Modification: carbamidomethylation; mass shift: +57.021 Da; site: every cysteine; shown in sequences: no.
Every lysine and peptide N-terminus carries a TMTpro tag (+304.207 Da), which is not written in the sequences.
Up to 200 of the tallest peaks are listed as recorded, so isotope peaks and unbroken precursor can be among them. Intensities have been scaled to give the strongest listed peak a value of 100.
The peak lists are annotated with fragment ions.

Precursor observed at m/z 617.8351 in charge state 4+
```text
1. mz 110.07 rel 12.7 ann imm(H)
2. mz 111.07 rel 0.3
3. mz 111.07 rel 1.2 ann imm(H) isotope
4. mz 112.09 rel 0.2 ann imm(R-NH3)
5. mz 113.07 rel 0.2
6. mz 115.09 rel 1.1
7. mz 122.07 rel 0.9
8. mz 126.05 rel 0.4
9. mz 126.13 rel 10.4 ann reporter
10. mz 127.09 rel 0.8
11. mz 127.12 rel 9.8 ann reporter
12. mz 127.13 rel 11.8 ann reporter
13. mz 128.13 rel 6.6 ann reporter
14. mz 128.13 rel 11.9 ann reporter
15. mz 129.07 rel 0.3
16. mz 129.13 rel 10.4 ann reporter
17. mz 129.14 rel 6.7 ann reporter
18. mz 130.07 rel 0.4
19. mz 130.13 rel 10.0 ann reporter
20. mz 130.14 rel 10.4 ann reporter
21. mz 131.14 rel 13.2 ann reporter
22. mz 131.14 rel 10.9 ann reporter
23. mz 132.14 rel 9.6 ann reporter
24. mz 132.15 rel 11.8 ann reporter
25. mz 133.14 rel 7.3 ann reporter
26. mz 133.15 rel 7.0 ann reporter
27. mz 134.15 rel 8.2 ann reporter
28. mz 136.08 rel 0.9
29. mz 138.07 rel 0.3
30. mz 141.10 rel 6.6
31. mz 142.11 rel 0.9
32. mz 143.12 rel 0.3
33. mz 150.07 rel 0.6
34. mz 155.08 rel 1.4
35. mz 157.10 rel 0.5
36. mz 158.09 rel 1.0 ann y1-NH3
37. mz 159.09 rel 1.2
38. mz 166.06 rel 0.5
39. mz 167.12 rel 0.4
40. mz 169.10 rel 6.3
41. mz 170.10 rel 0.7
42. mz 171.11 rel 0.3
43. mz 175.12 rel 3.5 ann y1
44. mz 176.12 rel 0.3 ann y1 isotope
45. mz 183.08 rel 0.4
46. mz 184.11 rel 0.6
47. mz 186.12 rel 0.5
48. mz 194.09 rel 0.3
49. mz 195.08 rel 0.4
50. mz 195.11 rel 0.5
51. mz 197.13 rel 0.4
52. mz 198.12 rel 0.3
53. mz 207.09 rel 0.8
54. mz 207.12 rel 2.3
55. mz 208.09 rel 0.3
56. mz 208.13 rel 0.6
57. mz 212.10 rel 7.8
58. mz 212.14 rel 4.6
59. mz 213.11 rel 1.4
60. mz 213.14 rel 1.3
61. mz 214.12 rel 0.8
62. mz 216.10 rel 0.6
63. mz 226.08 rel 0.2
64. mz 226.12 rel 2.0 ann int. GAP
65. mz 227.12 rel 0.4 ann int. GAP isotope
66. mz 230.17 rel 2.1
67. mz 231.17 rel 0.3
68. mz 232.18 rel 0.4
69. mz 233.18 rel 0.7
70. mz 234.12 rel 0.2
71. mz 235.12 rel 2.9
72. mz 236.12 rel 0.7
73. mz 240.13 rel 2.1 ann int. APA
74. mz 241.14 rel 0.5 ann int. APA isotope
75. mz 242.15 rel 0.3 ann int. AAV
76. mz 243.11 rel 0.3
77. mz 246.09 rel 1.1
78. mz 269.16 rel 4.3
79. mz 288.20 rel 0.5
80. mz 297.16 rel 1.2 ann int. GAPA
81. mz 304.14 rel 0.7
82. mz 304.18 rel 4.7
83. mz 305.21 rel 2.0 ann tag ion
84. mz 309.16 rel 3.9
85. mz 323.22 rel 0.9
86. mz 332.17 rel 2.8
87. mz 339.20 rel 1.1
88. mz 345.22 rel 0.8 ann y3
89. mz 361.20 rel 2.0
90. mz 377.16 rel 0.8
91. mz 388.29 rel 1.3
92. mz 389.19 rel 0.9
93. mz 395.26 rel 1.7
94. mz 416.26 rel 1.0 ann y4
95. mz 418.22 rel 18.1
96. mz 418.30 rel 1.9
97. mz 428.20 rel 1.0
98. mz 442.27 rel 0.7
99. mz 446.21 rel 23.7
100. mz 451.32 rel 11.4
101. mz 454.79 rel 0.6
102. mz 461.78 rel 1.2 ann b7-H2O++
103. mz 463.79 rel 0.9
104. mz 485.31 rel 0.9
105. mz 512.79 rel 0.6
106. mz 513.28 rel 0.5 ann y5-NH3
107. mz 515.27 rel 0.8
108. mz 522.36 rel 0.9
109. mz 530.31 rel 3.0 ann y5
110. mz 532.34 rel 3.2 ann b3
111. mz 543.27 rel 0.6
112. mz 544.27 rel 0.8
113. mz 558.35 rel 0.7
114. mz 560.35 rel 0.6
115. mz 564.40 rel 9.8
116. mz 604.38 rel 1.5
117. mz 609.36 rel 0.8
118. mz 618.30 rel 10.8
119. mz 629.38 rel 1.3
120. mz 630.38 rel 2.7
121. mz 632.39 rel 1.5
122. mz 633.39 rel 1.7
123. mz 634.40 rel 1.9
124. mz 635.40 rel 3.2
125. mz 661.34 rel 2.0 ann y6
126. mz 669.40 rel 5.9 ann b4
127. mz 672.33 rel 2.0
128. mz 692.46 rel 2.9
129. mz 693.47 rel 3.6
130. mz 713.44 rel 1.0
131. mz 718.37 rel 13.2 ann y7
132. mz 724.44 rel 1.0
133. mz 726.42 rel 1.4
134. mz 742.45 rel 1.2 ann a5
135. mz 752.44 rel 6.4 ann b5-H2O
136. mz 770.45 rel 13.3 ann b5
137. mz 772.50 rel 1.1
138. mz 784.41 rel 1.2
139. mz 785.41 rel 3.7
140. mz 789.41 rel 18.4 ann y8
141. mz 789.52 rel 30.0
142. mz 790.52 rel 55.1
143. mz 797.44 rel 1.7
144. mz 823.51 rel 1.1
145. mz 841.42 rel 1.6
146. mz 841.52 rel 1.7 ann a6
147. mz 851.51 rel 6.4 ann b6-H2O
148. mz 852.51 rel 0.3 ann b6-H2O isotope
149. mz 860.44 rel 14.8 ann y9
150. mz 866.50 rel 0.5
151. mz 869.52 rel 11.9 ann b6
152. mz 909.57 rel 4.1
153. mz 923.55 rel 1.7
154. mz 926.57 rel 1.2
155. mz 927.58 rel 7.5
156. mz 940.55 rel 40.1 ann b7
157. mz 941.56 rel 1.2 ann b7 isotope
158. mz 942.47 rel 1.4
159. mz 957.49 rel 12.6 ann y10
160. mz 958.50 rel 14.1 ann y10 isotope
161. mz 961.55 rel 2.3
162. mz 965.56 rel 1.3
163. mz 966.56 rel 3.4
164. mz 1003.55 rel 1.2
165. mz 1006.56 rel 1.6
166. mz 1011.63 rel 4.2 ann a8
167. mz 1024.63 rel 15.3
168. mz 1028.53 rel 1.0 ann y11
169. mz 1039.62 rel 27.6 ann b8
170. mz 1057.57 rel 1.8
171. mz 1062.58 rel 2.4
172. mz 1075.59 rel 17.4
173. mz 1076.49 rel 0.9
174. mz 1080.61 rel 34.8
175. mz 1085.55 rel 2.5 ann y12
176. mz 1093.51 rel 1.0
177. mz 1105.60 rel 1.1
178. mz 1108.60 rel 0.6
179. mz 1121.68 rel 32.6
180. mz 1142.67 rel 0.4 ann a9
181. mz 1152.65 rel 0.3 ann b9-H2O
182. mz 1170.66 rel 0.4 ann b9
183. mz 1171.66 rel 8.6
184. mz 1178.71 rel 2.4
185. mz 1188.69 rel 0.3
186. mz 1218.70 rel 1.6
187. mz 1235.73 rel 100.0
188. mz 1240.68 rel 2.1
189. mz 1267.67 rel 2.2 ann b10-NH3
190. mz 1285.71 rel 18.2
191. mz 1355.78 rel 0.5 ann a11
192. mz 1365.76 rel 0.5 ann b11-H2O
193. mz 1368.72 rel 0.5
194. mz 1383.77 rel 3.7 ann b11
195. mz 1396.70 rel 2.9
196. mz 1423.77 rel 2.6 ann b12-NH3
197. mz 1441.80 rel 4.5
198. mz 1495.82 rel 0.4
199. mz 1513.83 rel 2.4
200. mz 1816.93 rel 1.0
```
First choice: GGLHTVAVMNVGAPAAGMNAAVR [0.99]
Modified residues: only the fixed ones; Chemical formula: C99[13C]7H179N31[15N]2O30S2; Theoretical neutral mass: 2467.3113 Da; Cleavages seen: 18 of 22; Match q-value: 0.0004; Protein match: ATP-dependent 6-phosphofructokinase, muscle type (Pfkm, P47858); Position in protein: 398-420; Measured neutral mass: 2467.311 Da; Order not fixed by the main ion series: G1-L3, N10-V11, A21-V22

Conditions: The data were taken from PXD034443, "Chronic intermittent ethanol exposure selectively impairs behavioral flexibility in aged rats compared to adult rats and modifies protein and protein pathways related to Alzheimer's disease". The sample under study is from Rattus norvegicus. Recorded for this sample: material: hippocampus; time: young adult (8 weeks old at start); tmt mix: ethanol gavage and water gavage rats; fraction: 13. The protein sample was treated with trypsin for digestion. MS instrument: Q Exactive HF.